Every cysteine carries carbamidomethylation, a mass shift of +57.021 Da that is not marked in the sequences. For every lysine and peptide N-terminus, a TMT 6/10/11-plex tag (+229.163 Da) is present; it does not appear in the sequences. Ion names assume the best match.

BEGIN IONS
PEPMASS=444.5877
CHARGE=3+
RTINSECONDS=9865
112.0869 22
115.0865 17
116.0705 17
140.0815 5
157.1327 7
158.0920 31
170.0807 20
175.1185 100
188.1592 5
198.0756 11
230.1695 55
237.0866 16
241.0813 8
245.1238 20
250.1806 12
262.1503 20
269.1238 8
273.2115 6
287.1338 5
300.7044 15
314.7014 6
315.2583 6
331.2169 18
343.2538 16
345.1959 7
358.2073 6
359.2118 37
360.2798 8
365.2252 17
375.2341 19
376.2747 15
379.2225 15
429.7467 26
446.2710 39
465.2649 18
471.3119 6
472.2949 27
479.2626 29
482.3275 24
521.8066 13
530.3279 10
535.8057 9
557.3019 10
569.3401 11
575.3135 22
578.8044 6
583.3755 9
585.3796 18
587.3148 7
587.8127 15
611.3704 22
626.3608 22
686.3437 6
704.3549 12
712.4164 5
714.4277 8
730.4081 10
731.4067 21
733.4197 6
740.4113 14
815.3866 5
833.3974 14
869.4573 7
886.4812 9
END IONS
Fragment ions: 112.0869 immonium R-NH3, 158.0920 y1-NH3, 175.1185 y1, 230.1695 whole tag, 245.1238 y2-NH3, 250.1806 b2^2, 262.1503 y2, 314.7014 b3^2, 315.2583 a1, 343.2538 b1, 358.2073 y3-NH3, 375.2341 y3, 379.2225 b4^2, 446.2710 y4, 479.2626 b6^2, 482.3275 b2-NH3, 535.8057 b7^2, 557.3019 y5-H2O, 575.3135 y5, 611.3704 b3-NH3, 686.3437 y6-H2O, 704.3549 y6, 740.4113 b4-NH3, 815.3866 y7-H2O, 833.3974 y7, 869.4573 b5-NH3, 886.4812 b5
Leading candidate: LREEEALSR
Chance of being right: 99%
Elemental formula: C53[13C]4H99N16[15N]O19
Calculated monoisotopic mass: 1330.7408 Da
Explained intensity: 53%
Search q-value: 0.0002
Protein match: Kinesin-like protein (CHLRE_09g386700v5, A0A2K3DCE9)
Location: 632-640
Precursor neutral mass: 1330.741 Da

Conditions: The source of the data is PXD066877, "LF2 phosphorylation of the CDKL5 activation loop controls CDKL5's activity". The sample originates from Chlamydomonas reinhardtii. Flagella proteins separated by SDS-PAGE, in-gel trypsin digestion, TMT 6-plex labelling, high-pH reversed-phase fractionation (8 fractions) or Fe-NTA phosphopeptide enrichment; nanoLC C18 on Q Exactive Plus or Orbitrap Fusion. Conditions of this sample: method: TMT 6-plex, Q Exactive Plus. Digestion enzyme: trypsin. Method used for fragmentation: HCD.